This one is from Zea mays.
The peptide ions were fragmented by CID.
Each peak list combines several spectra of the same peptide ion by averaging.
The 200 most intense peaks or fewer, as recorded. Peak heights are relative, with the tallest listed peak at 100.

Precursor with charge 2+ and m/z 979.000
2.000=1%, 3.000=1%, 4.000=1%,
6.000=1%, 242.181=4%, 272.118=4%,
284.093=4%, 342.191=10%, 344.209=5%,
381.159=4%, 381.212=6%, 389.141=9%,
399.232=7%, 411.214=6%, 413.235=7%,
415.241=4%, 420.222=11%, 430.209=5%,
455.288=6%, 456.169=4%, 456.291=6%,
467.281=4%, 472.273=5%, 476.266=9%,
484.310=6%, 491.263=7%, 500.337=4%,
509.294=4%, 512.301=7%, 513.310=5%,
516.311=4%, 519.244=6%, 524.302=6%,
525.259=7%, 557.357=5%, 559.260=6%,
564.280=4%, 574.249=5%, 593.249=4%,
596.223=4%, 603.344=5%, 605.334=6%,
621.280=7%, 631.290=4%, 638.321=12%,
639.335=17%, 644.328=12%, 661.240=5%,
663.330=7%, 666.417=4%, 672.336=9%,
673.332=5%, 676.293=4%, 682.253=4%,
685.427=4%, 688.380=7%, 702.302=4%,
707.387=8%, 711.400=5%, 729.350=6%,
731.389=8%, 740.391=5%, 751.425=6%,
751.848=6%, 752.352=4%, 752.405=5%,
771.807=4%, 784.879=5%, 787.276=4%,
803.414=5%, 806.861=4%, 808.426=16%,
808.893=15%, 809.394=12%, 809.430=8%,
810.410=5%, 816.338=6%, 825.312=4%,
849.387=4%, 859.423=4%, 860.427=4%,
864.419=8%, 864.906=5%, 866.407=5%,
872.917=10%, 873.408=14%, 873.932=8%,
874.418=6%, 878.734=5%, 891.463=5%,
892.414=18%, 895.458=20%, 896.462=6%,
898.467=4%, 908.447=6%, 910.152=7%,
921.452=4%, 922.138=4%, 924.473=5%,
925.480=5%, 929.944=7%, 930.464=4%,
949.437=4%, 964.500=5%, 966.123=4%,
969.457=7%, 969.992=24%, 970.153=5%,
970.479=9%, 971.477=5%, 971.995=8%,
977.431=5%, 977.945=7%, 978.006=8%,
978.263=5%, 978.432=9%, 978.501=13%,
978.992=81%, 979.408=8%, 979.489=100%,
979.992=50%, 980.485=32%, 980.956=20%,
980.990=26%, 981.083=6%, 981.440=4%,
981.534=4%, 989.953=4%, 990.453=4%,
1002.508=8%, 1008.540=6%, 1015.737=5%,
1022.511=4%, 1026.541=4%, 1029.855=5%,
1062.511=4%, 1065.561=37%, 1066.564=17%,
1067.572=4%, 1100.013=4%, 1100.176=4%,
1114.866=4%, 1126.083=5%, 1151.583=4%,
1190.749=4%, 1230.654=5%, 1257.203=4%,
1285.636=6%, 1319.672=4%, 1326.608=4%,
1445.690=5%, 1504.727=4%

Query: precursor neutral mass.
In daltons, 1955.985, from (m/z − 1.00728) × 2.

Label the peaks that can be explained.
420.222 y3+ +C[Carbamidomethyl]LK | 491.263 y4+ +A | 638.321 y5+ +F | 751.425 y6+ +I | 808.426 y7+ +G | 895.458 y8+ +S | 1008.540 y9+ +L | 1065.561 y10+ +G | 1285.636 y12+ +GY | 1445.690 y13+ +C[Carbamidomethyl] | 751.848 y14++ +G | 872.917 y16++ +EL | 342.191 b3+ +VLE | 455.288 b4+ +L | 512.301 b5+ +G | 672.336 b6+ +C[Carbamidomethyl] | 729.350 b7+ +G | 892.414 b8+ +Y | 949.437 b9+ +G | 1062.511 b10+ +L | 1319.672 b13+ +SGI | 242.181 y2-H2O+ | 864.419 y16-NH3++ | 484.310 a5+ | 644.328 a6+ | 969.992 precursor-H2O++ | 970.479 precursor-NH3++ | 978.992 precursor++ | 413.235 internal LELG | 673.332 b6+ M+1 | 752.352 y14++ M+1 | 809.430 y7+ M+1 | 864.906 y16-NH3++ M+1 | 873.408 y16++ M+1 | 896.462 y8+ M+1 | 979.489 precursor++ M+1 | 979.992 precursor++ M+2 | 980.485 precursor++ M+3 | 1066.564 y10+ M+1 | 1067.572 y10+ M+2

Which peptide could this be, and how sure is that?
* VLELGC[Carbamidomethyl]GYGLSGIFAC[Carbamidomethyl]LK | 99%